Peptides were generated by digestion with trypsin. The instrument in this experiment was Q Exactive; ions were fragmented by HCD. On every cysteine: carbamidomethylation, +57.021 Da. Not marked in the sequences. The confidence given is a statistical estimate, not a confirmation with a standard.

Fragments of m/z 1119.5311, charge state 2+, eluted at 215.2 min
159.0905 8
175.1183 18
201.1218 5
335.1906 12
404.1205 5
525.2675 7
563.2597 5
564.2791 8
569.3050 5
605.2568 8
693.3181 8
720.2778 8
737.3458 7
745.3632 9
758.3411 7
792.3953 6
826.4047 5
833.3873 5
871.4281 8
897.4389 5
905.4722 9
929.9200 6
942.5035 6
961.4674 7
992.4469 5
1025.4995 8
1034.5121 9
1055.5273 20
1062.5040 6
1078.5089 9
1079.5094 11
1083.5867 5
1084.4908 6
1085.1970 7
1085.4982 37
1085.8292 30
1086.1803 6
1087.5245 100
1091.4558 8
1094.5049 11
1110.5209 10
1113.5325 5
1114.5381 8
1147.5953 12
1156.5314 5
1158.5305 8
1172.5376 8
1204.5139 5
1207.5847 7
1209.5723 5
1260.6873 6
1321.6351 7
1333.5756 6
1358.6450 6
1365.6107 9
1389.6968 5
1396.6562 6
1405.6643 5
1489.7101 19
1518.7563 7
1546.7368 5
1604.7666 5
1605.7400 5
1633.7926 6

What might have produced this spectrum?
1. KDM(+15.99)VDDEEILELVELEM(+15.99)R, 99%

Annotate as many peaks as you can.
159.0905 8 unknown
175.1183 18 y1
201.1218 5 unknown
335.1906 12 unknown
404.1205 5 unknown
525.2675 7 unknown
563.2597 5 unknown
564.2791 8 y4
569.3050 5 unknown
605.2568 8 b5
693.3181 8 y5
720.2778 8 b6
737.3458 7 unknown
745.3632 9 unknown
758.3411 7 unknown
792.3953 6 y6
826.4047 5 unknown
833.3873 5 unknown
871.4281 8 unknown
897.4389 5 unknown
905.4722 9 y7
929.9200 6 unknown
942.5035 6 unknown
961.4674 7 unknown
992.4469 5 unknown
1025.4995 8 unknown
1034.5121 9 y8
1055.5273 20 unknown
1062.5040 6 unknown
1078.5089 9 unknown
1079.5094 11 unknown
1083.5867 5 unknown
1084.4908 6 unknown
1085.1970 7 unknown
1085.4982 37 unknown
1085.8292 30 unknown
1086.1803 6 unknown
1087.5245 100 precursor-CH4SO²⁺
1091.4558 8 b9
1094.5049 11 unknown
1110.5209 10 precursor-H2O²⁺
1113.5325 5 unknown
1114.5381 8 unknown
1147.5953 12 y9
1156.5314 5 unknown
1158.5305 8 unknown
1172.5376 8 unknown
1204.5139 5 unknown
1207.5847 7 unknown
1209.5723 5 unknown
1260.6873 6 y10
1321.6351 7 unknown
1333.5756 6 b11
1358.6450 6 unknown
1365.6107 9 unknown
1389.6968 5 unknown
1396.6562 6 unknown
1405.6643 5 unknown
1489.7101 19 unknown
1518.7563 7 y12
1546.7368 5 unknown
1604.7666 5 unknown
1605.7400 5 unknown
1633.7926 6 y13